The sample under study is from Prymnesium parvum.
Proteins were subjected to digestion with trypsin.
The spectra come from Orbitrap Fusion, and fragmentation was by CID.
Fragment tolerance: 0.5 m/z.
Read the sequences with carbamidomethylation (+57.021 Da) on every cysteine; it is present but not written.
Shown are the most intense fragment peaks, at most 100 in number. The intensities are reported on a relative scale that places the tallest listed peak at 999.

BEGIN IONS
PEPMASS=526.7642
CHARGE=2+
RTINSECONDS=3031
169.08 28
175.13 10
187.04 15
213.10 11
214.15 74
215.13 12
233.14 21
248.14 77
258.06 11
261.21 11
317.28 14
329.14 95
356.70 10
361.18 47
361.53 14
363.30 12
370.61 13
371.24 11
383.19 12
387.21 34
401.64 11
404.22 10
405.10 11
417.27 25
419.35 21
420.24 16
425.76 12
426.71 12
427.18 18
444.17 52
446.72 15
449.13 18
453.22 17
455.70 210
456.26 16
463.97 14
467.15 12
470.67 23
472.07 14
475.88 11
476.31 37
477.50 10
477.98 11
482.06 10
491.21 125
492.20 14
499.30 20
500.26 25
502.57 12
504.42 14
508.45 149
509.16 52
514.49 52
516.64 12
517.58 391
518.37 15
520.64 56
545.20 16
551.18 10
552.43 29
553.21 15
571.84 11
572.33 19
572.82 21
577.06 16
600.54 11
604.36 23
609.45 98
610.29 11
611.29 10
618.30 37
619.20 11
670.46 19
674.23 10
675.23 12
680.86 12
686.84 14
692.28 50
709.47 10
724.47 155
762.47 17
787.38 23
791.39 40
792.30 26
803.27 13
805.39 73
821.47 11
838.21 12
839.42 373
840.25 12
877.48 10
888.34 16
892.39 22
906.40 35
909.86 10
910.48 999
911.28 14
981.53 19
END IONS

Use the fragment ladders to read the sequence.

The 2+ precursor ion, m/z 526.7642, has neutral mass 1051.514 Da.

y series, read from the C-terminus, beginning at water plus a proton (19.018):
y2 248.14: +229.12 = possibly D + N, or K/Q + T
y3 361.18: +113.04 = L/I
y4 508.45: +147.27 = F
y5 609.45: +101.00 = T
y6 724.47: +115.02 = D
y7 839.42: +114.95 = D
y8 910.48: +71.06 = A
The last y ion falls 142.04 short of MH+, which corresponds to a mass that would fit A + A

b series, N-terminal residue first, counted from a proton (1.007):
b ion 214.15: +213.14 = possibly G + R, or N + V
b ion 329.14: +114.99 = D
b ion 444.17: +115.03 = D
b ion 692.28: +248.11 = possibly F + T, or M(+15.99) + T
b ion 805.39: +113.11 = L/I
b ion 906.40: +101.01 = T
(MH+ - H2O) less the final b ion: 128.11 = K/Q

Partial sequence: (142.04 Da)ADDTFLT(K/Q). Each L may be isoleucine.

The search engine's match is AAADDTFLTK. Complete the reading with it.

- AA: calculated 142.074, observed 142.04
The peptide's calculated mass is 1051.519 Da.

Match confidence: confident, 99%
Labelled peaks: 248.14 [y2 +TK] | 361.18 [y3 +L] | 508.45 [y4 +F] | 609.45 [y5 +T] | 724.47 [y6 +D] | 839.42 [y7 +D] | 910.48 [y8 +A] | 455.70 [y8^2] | 214.15 [b3 +AAA] | 329.14 [b4 +D] | 444.17 [b5 +D] | 692.28 [b7 +TF] | 805.39 [b8 +L] | 906.40 [b9 +T] | 892.39 [y8-H2O] | 787.38 [b8-H2O] | 491.21 [y9^2 or y4-NH3] | 517.58 [precursor-H2O^2] | 610.29 [y5 13C] | 840.25 [y7 13C]